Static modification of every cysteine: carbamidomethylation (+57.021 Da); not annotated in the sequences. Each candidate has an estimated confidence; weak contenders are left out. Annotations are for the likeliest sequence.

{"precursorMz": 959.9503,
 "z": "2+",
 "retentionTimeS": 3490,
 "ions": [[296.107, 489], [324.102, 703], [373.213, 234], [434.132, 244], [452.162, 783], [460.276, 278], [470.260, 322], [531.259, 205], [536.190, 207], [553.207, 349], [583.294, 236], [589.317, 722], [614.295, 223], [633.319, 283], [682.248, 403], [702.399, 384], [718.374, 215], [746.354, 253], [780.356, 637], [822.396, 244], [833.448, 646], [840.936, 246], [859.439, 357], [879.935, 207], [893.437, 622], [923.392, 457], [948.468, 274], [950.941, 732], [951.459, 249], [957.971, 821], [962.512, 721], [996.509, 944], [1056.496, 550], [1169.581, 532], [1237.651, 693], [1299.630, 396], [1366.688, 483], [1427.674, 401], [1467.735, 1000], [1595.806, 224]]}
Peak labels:
- y4, 460.276
- y5, 589.317
- y6, 702.399
- y7, 833.448
- y8, 996.509
- y10, 1237.651
- y11, 1366.688
- y12, 1467.735
- y13, 1595.806
- y14(2+), 879.935
- b2, 324.102
- b3, 452.162
- b4, 553.207
- b5, 682.248
- b7, 923.392
- a2, 296.107
- p-H2O(2+), 950.941
Leading candidate: CYQTEQLYMLEEAIK
Conf.: very high
Modifications: only the fixed ones
Monoisotopic mass: 1917.8852 Da
Precursor error: +0.4 ppm
Bond coverage: 10 of 14
Observed mass: 1917.886 Da
Order not fixed by the main ion series: Q6-L7, E12-K15

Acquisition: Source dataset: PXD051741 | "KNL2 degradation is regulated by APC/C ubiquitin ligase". The sample analysed here came from Arabidopsis thaliana. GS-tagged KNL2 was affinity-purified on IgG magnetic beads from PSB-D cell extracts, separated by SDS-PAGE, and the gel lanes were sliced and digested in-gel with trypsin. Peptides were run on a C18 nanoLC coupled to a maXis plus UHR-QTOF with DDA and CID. Recorded for this sample: extract: IgG bead affinity purification, in-gel tryptic digest. The protease here was trypsin. What were the spectra measured on? maXis.